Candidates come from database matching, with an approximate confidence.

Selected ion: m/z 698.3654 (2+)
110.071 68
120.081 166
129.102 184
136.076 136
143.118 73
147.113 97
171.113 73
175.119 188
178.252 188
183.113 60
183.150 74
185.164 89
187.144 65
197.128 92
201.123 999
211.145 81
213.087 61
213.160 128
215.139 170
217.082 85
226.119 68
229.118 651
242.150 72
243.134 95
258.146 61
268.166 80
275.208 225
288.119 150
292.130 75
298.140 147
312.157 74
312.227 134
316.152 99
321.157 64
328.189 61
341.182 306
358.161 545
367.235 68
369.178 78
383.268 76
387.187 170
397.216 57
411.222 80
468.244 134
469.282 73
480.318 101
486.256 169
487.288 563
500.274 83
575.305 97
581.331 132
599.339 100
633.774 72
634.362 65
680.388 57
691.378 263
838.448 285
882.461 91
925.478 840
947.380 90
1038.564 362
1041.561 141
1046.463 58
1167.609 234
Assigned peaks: 147.113 -> y1 | 275.208 -> y2 | 487.288 -> y4 | 634.362 -> y5 | 691.378 -> y6 | 838.448 -> y7 | 925.478 -> y8 | 1038.564 -> y9 | 1167.609 -> y10 | 229.118 -> b2 | 358.161 -> b3 | 129.102 -> y1-H2O | 469.282 -> y4-H2O | 575.305 -> y10-H2O^2 | 201.123 -> a2 | 213.087 -> int. PD | 215.139 -> int. LE-CO | 243.134 -> int. LE | 292.130 -> int. SFG | 341.182 -> int. PDK | 120.081 -> imm F
ID: DLEISFGFPDKK 0.99
Molecular formula: C65H98N14O20 | Cleavages seen: 9 of 11 | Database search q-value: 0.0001 | From protein: Uncharacterized protein (Moth_1746, Q2RHP2) | Position in protein: 120-131 | Protein's organism: Moorella thermoacetica | Observed mass: 1394.716 Da | Order not shown by the fragments: D1-L2, P9-D10

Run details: Organism: Moorella thermoacetica ATCC 39073. Sample details: strain: ATCC 39073. Protein cleavage by trypsin. The fragmentation method was HCD, and the measurements were made on Orbitrap Fusion Lumos.